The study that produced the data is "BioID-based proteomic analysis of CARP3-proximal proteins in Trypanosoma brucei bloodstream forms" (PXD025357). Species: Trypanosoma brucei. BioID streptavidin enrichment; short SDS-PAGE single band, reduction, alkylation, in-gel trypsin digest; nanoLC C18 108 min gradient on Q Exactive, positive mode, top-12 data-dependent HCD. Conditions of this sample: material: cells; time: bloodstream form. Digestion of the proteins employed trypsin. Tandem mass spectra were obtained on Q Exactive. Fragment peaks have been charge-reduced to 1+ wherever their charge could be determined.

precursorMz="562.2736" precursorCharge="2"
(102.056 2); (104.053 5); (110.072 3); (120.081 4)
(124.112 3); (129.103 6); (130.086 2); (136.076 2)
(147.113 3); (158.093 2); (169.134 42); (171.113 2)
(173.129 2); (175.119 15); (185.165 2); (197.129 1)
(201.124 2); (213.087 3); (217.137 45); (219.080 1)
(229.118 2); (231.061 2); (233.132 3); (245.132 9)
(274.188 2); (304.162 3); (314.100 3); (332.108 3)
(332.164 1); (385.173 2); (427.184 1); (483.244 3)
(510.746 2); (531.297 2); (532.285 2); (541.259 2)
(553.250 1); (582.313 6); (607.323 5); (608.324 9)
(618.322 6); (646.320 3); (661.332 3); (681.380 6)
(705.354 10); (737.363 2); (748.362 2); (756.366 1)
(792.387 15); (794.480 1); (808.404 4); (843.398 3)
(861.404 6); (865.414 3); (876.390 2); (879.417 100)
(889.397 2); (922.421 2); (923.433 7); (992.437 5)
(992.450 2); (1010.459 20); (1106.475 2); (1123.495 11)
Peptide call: IMSSSSNLER [very high]
Mods: none; Elemental formula: C44H78N14O18S; Calculated mass: 1122.5339 Da; Matched intensity: 57%; Bond coverage: 7 of 9; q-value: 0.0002; Source protein: Leucine-rich repeat protein (LRRP), putative (Tb07.43M14.360, Q57V18); Protein positions: 461-470; Neutral mass: 1122.533 Da
Explained peaks: 879.417 = y8; 217.137 = a2; 1010.459 = y9; 175.119 = y1; 792.387 = y7; 705.354 = y6; 245.132 = b2; 861.404 = y8-H2O; 618.322 = y5; 104.053 = M immonium; 304.162 = y2; 102.056 = E immonium; 992.450 = y9-H2O; 158.093 = y1-NH3; 332.164 = b3; 219.080 = MS internal